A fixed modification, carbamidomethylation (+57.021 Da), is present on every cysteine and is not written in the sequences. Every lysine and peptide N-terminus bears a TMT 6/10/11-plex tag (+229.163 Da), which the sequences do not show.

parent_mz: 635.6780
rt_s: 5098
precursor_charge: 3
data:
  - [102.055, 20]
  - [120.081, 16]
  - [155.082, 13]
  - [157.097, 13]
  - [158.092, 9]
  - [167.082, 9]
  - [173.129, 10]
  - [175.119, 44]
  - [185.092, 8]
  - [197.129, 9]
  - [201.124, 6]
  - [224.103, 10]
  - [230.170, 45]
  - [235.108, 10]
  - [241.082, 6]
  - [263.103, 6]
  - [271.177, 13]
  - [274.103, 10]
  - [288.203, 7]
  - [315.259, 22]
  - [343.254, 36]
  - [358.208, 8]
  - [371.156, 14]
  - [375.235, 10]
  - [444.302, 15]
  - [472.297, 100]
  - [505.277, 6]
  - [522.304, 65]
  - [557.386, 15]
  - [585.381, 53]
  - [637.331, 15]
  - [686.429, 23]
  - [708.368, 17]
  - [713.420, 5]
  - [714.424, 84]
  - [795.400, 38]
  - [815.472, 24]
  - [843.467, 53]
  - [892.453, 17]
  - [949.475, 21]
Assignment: IELEEIGPSADFSIR (99%)
PTMs: only the fixed ones
Elemental formula: C82[13C]4H138N19[15N]O28
Calculated monoisotopic mass: 1904.0094 Da
Error: +1.5 ppm
Matched intensity: 97%
Backbone bonds with an ion: 14 of 14
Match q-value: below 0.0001
What each peak is: 102.055 = Imm-E, 120.081 = Imm-F, 155.082 = int. GP, 157.097 = int. PS-CO, 158.092 = y1-NH3, 167.082 = int. PS-H2O, 173.129 = int. SI-CO, 175.119 = y1, 185.092 = int. PS, 201.124 = int. SI, 230.170 = intact tag, 235.108 = int. FS, 263.103 = int. DF, 271.177 = y2-NH3, 274.103 = int. SAD, 288.203 = y2, 315.259 = a1, 343.254 = b1, 358.208 = y3-NH3, 371.156 = int. PSAD, 375.235 = y3, 444.302 = a2, 472.297 = b2, 505.277 = y4-NH3, 522.304 = y4, 557.386 = a3, 585.381 = b3, 637.331 = y5, 686.429 = a4, 708.368 = y6, 714.424 = b4, 795.400 = y7, 815.472 = a5, 843.467 = b5, 892.453 = y8, 949.475 = y9

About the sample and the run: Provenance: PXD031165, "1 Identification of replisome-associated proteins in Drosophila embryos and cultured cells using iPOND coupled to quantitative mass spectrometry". The origin of the sample is Drosophila melanogaster. Conditions of this sample: material: whole embryos; time: 3-5 h after egg laying (post-MZT); extract: iPOND streptavidin pull-down of EdU-labelled nascent chromatin; multiplexed conditions: EdU pulse and thymidine chase replicates. The digesting enzyme was trypsin. Fragmentation by HCD.